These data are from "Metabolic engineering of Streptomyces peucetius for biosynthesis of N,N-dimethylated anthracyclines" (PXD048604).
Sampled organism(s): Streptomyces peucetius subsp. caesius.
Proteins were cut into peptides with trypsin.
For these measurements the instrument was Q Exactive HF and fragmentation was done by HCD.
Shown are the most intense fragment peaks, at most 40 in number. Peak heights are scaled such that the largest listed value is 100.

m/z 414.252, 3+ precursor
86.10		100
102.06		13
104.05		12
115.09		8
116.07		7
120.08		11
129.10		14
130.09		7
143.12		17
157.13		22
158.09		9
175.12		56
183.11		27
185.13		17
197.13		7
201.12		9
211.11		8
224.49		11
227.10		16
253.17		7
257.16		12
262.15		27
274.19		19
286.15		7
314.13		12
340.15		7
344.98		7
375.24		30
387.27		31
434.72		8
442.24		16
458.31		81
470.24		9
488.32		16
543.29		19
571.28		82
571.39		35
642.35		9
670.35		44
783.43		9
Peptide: (+57.02)-IRDEVLALVR, probability 60% or IRD(+57.02)EVLALVR, probability 10%
Observed mass: 1239.734 Da
Labelled peaks (best match): 175.12 y1+, 274.19 y2+, 387.27 y3+, 458.31 y4+, 571.39 y5+, 442.24 b3+, 571.28 b4+, 286.15 b4++, 670.35 b5+, 783.43 b6+, 158.09 y1-NH3+, 257.16 y2-NH3+, 143.12 a1+, 543.29 a4+, 642.35 a5+, 157.13 internal-LA-CO, 185.13 internal-LA, 86.10 imm L/I, 102.06 imm E